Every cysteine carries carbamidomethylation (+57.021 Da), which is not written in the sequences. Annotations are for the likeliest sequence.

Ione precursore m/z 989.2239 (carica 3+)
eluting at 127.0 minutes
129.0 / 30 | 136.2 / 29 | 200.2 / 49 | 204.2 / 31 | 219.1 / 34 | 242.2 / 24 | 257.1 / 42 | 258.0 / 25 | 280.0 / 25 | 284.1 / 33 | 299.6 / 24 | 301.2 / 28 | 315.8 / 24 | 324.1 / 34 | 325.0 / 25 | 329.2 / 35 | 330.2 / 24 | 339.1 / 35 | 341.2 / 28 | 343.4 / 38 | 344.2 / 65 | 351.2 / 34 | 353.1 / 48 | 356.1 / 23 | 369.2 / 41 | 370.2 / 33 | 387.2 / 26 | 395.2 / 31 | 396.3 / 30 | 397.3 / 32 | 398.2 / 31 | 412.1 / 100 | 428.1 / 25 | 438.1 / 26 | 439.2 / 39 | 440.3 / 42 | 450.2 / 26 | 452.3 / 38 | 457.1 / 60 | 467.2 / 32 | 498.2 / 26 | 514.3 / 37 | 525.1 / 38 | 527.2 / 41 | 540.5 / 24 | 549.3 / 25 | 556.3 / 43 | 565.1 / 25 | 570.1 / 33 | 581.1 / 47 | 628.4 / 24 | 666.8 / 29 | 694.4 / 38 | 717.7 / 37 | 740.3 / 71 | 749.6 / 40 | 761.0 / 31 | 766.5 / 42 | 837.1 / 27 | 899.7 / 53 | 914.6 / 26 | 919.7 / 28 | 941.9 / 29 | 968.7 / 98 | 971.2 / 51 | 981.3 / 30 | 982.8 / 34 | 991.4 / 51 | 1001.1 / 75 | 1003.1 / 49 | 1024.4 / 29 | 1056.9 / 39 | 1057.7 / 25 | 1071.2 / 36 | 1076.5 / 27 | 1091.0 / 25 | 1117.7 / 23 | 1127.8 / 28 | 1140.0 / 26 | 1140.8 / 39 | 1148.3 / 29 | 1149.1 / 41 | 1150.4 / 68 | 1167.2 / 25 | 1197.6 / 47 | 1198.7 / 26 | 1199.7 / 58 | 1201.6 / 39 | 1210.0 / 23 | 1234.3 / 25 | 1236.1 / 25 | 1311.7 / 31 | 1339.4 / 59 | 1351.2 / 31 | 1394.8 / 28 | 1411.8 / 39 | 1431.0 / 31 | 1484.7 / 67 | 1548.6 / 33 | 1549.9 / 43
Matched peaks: 204.2: y2+ +GK, 1197.6: y11+, 1411.8: y13+ +TL, 1548.6: y14+ +H, 1056.9: y20++, 1149.1: y22++ +AI, 837.1: y24+++ +LV, 329.2: b4+, 457.1: b5+ +Q, 570.1: b6+ +L, 740.3: b8+ +VA, 387.2: y4-NH3+, 301.2: a4+, 766.5: y7+ or y22+++
Match: ISGAQLVAILPLAAVHTLGNLFTNM[+15.9949]SLGK (very likely)
Mods: oxidation on M25; Monoisotopic mass: 2964.6470 Da; Precursor mass error: +1.0 ppm; Intensity explained: 15%; Bonds covered: 10 of 28; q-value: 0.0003; Protein: Sugar phosphate transporter domain-containing protein (LOC101252675, A0A3Q7FQF5); Residues: 167-195; Species: Solanum lycopersicum; Observed mass: 2964.650 Da

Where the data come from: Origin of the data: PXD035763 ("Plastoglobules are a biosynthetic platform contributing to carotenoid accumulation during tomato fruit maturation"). Material from Solanum lycopersicum was analysed. Recorded for this sample: strain: Micro-Tom; material: fruit plastoglobules. The protease here was trypsin. Acquired on Orbitrap Exploris 480. Fragment masses are of low resolution, good to about 0.5 m/z.